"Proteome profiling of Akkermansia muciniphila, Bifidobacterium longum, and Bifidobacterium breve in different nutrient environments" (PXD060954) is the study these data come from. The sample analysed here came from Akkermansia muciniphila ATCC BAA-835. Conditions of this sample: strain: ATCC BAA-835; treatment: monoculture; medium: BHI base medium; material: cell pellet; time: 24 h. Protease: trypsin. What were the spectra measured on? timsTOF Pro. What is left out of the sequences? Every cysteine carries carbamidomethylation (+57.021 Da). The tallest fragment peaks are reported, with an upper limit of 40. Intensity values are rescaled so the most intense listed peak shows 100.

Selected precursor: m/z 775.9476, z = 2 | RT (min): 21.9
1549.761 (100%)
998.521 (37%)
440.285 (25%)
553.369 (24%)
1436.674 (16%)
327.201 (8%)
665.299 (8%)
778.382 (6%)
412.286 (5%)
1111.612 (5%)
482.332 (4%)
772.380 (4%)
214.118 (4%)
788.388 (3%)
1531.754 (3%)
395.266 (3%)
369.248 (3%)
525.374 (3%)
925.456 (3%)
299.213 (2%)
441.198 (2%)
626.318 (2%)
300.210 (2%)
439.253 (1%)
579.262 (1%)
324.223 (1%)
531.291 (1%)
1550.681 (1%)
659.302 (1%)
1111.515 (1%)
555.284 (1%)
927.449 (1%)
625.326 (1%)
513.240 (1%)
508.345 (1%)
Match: AAAILIPIGAEDQLR
Reliability: probable
PTMs: none
Chemical formula: C69H119N19O21
Mass error: -1.4 ppm
Explained intensity: 40%
Bonds covered: 6 of 14
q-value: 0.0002
Protein: Elongation factor G (fusA, B2UMU2)
Protein positions: 180-194
Precursor neutral mass: 1549.881 Da
Order not fixed by the main ion series: P7-I8, G9-E11, D12-R15
Annotation:
1549.761 (100%) ?
998.521 (37%) y9
440.285 (25%) b5
553.369 (24%) b6
1436.674 (16%) ?
327.201 (8%) b4
665.299 (8%) ?
778.382 (6%) ?
412.286 (5%) ?
1111.612 (5%) y10
482.332 (4%) ?
772.380 (4%) ?
214.118 (4%) b3
788.388 (3%) y7
1531.754 (3%) ?
395.266 (3%) ?
369.248 (3%) internal AAIL
525.374 (3%) a6
925.456 (3%) ?
299.213 (2%) ?
441.198 (2%) ?
626.318 (2%) ?
300.210 (2%) ?
439.253 (1%) ?
579.262 (1%) ?
324.223 (1%) ?
531.291 (1%) y4
1550.681 (1%) ?
659.302 (1%) ?
1111.515 (1%) ?
555.284 (1%) ?
927.449 (1%) ?
625.326 (1%) ?
513.240 (1%) ?
508.345 (1%) ?